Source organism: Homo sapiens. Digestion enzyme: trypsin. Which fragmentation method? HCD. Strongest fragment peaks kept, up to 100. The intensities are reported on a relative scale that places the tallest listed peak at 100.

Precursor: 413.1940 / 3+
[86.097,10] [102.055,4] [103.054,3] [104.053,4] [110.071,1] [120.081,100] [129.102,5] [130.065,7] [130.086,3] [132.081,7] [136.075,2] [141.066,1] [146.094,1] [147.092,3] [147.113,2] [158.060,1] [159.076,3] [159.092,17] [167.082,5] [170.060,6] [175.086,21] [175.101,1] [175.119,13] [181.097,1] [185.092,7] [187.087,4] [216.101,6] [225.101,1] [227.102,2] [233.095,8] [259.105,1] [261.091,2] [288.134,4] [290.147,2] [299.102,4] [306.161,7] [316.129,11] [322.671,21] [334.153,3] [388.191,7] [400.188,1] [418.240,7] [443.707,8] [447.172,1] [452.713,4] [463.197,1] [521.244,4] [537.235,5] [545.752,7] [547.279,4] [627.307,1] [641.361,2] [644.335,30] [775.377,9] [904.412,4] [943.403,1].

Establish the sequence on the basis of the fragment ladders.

The 3+ precursor ion, m/z 413.1940, has neutral mass 1236.560 Da.

y series, read from the C-terminus, beginning at water plus a proton (19.018):
y1 175.119: +156.101 = R
y2 290.147: +115.028 = D
y3 418.240: +128.093 = K
y4 547.279: +129.039 = E
y5 644.335: +97.056 = P
y6 775.377: +131.042 = M
y7 904.412: +129.035 = E
Final y -> MH+: 333.16 = perhaps F + W (order unknown)

b-ion ladder, read starting at the N-terminus, from a single proton (1.007):
b2 334.153: +333.146 = perhaps F + W (order unknown)
b3 463.197: +129.044 = E

Partial sequence: <333.146>EMPEKDR.

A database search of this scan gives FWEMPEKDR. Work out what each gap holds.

- FW: calculated 333.148, observed 333.146
Total: 1236.560 Da calculated, 1236.560 Da from the precursor.

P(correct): 99%
Peak labels: [(102.055, "imm. E"), (104.053, "imm. M"), (120.081, "imm. F"), (159.092, "imm. W"), (175.119, "y1"), (227.102, "internal-PE"), (233.095, "internal-EM-CO"), (261.091, "internal-EM"), (288.134, "internal-WE-CO"), (290.147, "y2"), (306.161, "a2"), (316.129, "internal-WE"), (322.671, "y5++"), (334.153, "b2"), (388.191, "y6++"), (418.240, "y3"), (443.707, "y7-H2O++"), (447.172, "internal-WEM"), (452.713, "y7++"), (463.197, "b3"), (537.235, "y8-NH3++"), (545.752, "y8++"), (547.279, "y4"), (627.307, "y5-NH3"), (644.335, "y5"), (775.377, "y6"), (904.412, "y7")]